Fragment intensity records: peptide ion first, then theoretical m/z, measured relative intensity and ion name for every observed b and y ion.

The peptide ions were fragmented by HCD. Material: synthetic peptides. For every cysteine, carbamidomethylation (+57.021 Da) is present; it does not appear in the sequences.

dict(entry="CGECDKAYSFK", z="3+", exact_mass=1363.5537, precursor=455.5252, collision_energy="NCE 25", msms={147.1128: (21, "y1"), 218.0594: (8, "b2"), 272.6419: (4, "y4++"), 294.1812: (9, "y2"), 308.1605: (3, "y5++"), 347.1020: (11, "b3"), 372.2080: (9, "y6++"), 375.6309: (2, "b6++"), 381.2133: (24, "y3"), 411.1495: (5, "b7++"), 429.7214: (11, "y7++"), 492.6811: (1, "b8++"), 507.1326: (4, "b4"), 509.7368: (42, "y8++"), 536.1971: (4, "b9++"), 544.2766: (32, "y4"), 574.2581: (29, "y9++"), 602.7688: (100, "y10++"), 609.7313: (1, "b10++"), 615.3137: (29, "y5"), 622.1595: (9, "b5"), 743.4086: (3, "y6"), 750.2545: (2, "b6"), 821.2916: (2, "b7"), 858.4356: (2, "y7"), 984.3550: (2, "b8"), 1018.4662: (2, "y8"), 1071.3870: (3, "b9")})

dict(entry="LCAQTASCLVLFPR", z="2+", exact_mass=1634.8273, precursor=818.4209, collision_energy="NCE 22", msms={175.1190: (2, "y1"), 272.1717: (84, "y2"), 274.1220: (50, "b2"), 345.1591: (24, "b3"), 419.2401: (100, "y3"), 473.2177: (23, "b4"), 532.3242: (54, "y4"), 574.2654: (15, "b5"), 631.3926: (25, "y5"), 645.3025: (21, "b6"), 681.8635: (10, "y12++"), 732.3345: (6, "b7"), 744.4767: (9, "y6"), 761.8789: (11, "y13++"), 892.3652: (2, "b8"), 904.5073: (22, "y7"), 991.5394: (68, "y8"), 1005.4492: (11, "b9"), 1062.5764: (50, "y9"), 1104.5176: (32, "b10"), 1163.6241: (61, "y10"), 1217.6017: (44, "b11"), 1291.6827: (30, "y11"), 1362.7198: (59, "y12"), 1364.6702: (30, "b12")})

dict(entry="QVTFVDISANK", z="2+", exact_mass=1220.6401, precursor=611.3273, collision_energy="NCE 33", msms={147.1128: (17, "y1"), 228.1343: (34, "b2"), 261.1557: (37, "y2"), 329.1819: (11, "b3"), 332.1928: (25, "y3"), 419.2249: (66, "y4"), 447.2400: (4, "y8++"), 476.2504: (2, "b4"), 532.3090: (47, "y5"), 647.3359: (96, "y6"), 746.4043: (85, "y7"), 893.4727: (40, "y8"), 994.5204: (100, "y9"), 1075.5419: (1, "b10"), 1093.5887: (6, "y10")})

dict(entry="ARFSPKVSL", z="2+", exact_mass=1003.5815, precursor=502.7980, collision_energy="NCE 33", msms={132.1019: (13, "y1"), 219.1339: (57, "y2"), 228.1455: (5, "b2"), 231.6266: (3, "b4++"), 280.1530: (7, "b5++"), 318.2024: (4, "y3"), 344.2005: (27, "b6++"), 375.2139: (3, "b3"), 393.7347: (76, "b7++"), 437.2507: (28, "b8++"), 462.2459: (51, "b4"), 543.3501: (3, "y5"), 559.2987: (5, "b5"), 687.3937: (100, "b6"), 786.4621: (30, "b7"), 873.4941: (3, "b8")})

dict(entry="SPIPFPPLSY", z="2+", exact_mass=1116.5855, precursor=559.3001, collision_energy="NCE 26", msms={182.0812: (79, "y1"), 185.0921: (8, "b2"), 269.1132: (100, "y2"), 298.1761: (18, "b3"), 395.2289: (11, "b4"), 479.2500: (8, "y4"), 542.2973: (34, "b5"), 576.3028: (58, "y5"), 639.3501: (30, "b6"), 736.4028: (3, "b7"), 820.4240: (12, "y7"), 849.4869: (82, "b8"), 936.5189: (45, "b9")})

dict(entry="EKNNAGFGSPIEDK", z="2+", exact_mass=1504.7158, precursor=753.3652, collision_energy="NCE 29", msms={147.1128: (28, "y1"), 258.1448: (17, "b2"), 262.1397: (45, "y2"), 372.1878: (18, "b3"), 391.1823: (29, "y3"), 486.2307: (7, "b4"), 504.2664: (4, "y4"), 557.2678: (13, "b5"), 558.2776: (3, "b11++"), 601.3192: (64, "y5"), 614.2892: (4, "b6"), 680.3124: (5, "b13++"), 688.3512: (18, "y6"), 688.8439: (25, "y13++"), 745.3727: (80, "y7"), 761.3577: (6, "b7"), 892.4411: (25, "y8"), 905.4112: (10, "b9"), 949.4625: (100, "y9"), 1002.4639: (4, "b10"), 1020.4996: (37, "y10"), 1115.5480: (6, "b11"), 1134.5426: (25, "y11"), 1244.5906: (7, "b12"), 1248.5854: (41, "y12"), 1359.6176: (7, "b13")})

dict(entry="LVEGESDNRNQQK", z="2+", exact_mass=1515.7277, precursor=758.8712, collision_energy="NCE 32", msms={147.1128: (26, "y1"), 213.1598: (57, "b2"), 275.1714: (8, "y2"), 559.7629: (7, "y9++"), 588.2736: (38, "y10++"), 652.7949: (100, "y11++"), 702.3291: (43, "y12++"), 787.4169: (35, "y6"), 902.4438: (8, "y7"), 989.4759: (43, "y8"), 1114.5123: (8, "b10"), 1175.5399: (43, "y10"), 1242.5709: (10, "b11"), 1304.5825: (57, "y11")})

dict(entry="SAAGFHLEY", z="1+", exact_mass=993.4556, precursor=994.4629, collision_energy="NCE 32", msms={287.1350: (7, "b4"), 434.2034: (6, "b5"), 561.2667: (37, "y4"), 571.2623: (100, "b6"), 684.3464: (60, "b7"), 765.3566: (7, "y6"), 813.3890: (35, "b8"), 836.3937: (6, "y7")})

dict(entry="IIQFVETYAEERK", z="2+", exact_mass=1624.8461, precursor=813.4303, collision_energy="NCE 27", msms={147.1128: (2, "y1"), 227.1754: (30, "b2"), 303.2139: (10, "y2"), 355.2340: (62, "b3"), 432.2565: (12, "y3"), 502.3024: (24, "b4"), 561.2991: (9, "y4"), 601.3708: (16, "b5"), 632.3362: (21, "y5"), 636.3170: (15, "y10++"), 700.3463: (99, "y11++"), 730.4134: (7, "b6"), 756.8883: (36, "y12++"), 795.3995: (33, "y6"), 896.4472: (42, "y7"), 1025.4899: (100, "y8"), 1124.5582: (68, "y9"), 1271.6266: (78, "y10"), 1399.6852: (43, "y11"), 1512.7693: (2, "y12")})

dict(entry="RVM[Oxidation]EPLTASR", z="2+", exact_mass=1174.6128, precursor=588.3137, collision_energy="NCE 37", msms={175.1190: (75, "y1"), 256.1768: (5, "b2"), 262.1510: (20, "y2"), 333.1881: (10, "y3"), 434.2358: (5, "y4"), 532.2548: (25, "b4"), 547.3198: (65, "y5"), 644.3726: (100, "y6"), 742.3916: (25, "b6"), 773.4152: (15, "y7"), 843.4393: (10, "b7"), 914.4764: (15, "b8"), 920.4506: (10, "y8"), 1001.5084: (10, "b9"), 1019.5190: (10, "y9")})

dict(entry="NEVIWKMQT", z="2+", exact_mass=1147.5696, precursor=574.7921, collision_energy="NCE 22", msms={120.0655: (13, "y1"), 244.0928: (89, "b2"), 248.1241: (5, "y2"), 343.1612: (96, "b3"), 379.1646: (5, "y3"), 403.7151: (3, "y6++"), 453.2493: (4, "y7++"), 456.2453: (29, "b4"), 507.2596: (24, "y4"), 515.2629: (15, "b8++"), 642.3246: (7, "b5"), 693.3389: (81, "y5"), 770.4196: (3, "b6"), 806.4229: (100, "y6"), 901.4600: (11, "b7"), 905.4913: (73, "y7"), 1029.5186: (7, "b8")})

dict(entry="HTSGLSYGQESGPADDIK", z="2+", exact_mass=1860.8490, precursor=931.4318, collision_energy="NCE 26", msms={239.1139: (4, "b2"), 260.1969: (4, "y2"), 375.2238: (1, "y3"), 496.2514: (1, "b5"), 802.3941: (1, "y8"), 931.4367: (100, "y9"), 1116.5167: (1, "y11"), 1602.6666: (1, "b16")})

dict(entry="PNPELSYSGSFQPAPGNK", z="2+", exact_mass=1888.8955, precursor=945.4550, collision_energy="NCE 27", msms={147.1128: (2, "y1"), 212.1030: (41, "b2"), 261.1557: (3, "y2"), 318.1772: (2, "y3"), 415.2299: (85, "y4"), 438.1983: (21, "b4"), 486.2671: (5, "y5"), 551.2824: (16, "b5"), 583.3198: (72, "y6"), 638.3144: (7, "b6"), 711.3784: (5, "y7"), 801.3777: (6, "b7"), 839.9072: (100, "y16++"), 858.4468: (6, "y8"), 888.4098: (5, "b8"), 896.9286: (3, "y17++"), 1002.5003: (21, "y10"), 1032.4633: (1, "b10"), 1089.5323: (38, "y11"), 1179.5317: (2, "b11"), 1252.5957: (27, "y12"), 1307.5902: (17, "b12"), 1339.6277: (54, "y13"), 1404.6431: (1, "b13"), 1452.7118: (22, "y14"), 1475.6802: (14, "b14"), 1581.7544: (4, "y15"), 1678.8071: (27, "y16")})

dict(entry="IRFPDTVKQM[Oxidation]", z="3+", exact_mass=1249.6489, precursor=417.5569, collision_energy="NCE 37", msms={166.0532: (20, "y1"), 209.1341: (2, "b3++"), 261.1412: (1, "y4++"), 270.1924: (96, "b2"), 294.1118: (29, "y2"), 315.1739: (2, "b5++"), 417.2609: (89, "b3"), 422.2068: (74, "y3"), 521.2752: (26, "y4"), 622.3229: (10, "y5"), 629.3406: (100, "b5"), 730.3882: (12, "b6"), 737.3498: (4, "y6"), 829.4567: (2, "b7"), 957.5516: (2, "b8")})